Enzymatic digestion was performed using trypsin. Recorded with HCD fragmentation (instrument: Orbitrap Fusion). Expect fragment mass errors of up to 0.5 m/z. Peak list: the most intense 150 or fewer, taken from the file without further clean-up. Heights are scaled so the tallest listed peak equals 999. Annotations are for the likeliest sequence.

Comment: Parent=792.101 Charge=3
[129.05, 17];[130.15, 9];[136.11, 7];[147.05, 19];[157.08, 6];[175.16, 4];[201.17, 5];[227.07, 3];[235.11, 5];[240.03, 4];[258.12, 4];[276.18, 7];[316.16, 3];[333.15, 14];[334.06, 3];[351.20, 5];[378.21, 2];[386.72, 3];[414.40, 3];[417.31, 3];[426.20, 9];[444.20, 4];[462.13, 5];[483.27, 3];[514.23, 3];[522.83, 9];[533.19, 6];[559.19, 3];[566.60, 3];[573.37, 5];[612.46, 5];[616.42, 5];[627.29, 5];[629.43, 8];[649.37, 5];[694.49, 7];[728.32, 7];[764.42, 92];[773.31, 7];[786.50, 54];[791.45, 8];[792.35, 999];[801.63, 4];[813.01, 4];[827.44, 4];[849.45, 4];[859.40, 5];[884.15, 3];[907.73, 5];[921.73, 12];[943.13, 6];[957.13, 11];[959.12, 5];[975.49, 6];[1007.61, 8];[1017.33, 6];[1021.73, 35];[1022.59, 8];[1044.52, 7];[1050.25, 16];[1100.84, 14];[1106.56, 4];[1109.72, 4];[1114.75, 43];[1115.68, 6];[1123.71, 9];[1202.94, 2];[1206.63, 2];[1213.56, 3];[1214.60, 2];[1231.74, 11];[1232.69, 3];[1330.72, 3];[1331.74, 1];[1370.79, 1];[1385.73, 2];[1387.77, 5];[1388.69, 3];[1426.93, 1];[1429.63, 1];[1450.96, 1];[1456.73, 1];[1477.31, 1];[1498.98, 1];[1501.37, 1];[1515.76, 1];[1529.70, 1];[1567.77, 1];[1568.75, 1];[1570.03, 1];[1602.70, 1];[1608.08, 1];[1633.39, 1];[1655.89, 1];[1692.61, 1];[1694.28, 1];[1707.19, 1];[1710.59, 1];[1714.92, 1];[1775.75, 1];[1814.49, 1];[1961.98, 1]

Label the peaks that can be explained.
ion	m/z
y1	147.05
y2-H2O	258.12
y2	276.18
y3-NH3	316.16
y3	333.15
b6++	351.20
b4	426.20
y4	462.13
b10++	522.83
y5	533.19
b5	573.37
y12++	616.42
y6-NH3	629.43
b13-H2O++	649.37
y14++	694.49
y8-NH3	773.31
precursor-H2O+++	786.50
b16-H2O++	827.44
b8	859.40
b18++	921.73
b19++	957.13
y19++	975.49
b20++	1021.73
b10	1044.52
b21++	1050.25
y22-H2O++	1100.84
y22++	1109.72
b22++	1114.75
y12	1231.74
y12 iso1	1232.69
y13	1330.72
y13 iso1	1331.74
y14	1387.77
y14 iso1	1388.69
y15	1515.76

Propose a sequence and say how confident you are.
RVAVFQASQGVTALRSGLAEGEK, 0.99